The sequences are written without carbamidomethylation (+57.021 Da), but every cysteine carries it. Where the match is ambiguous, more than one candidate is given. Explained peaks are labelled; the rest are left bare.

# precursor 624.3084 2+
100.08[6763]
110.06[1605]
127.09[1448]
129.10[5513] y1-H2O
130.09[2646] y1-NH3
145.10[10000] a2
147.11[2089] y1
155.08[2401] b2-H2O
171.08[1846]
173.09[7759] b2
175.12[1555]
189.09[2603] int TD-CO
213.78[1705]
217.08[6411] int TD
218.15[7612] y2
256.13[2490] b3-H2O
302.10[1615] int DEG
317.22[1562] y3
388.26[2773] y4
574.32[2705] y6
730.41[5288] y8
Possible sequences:
  ATTDEGVADAVAK	confident
Mods: none
Theoretical neutral mass: 1246.6041 Da
Mass error: -1.5 ppm
Bond coverage: 7 of 12
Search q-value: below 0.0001
Residues whose order the peaks leave open: A1-T2, T3-E5, G6-V7, A8-D9

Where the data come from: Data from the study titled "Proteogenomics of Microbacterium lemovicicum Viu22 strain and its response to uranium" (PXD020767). The sample material stems from Microbacterium sp. LEw-1055. Recorded for this sample: strain: Viu22. Protein cleavage by trypsin. The measurements were made on Q Exactive HF.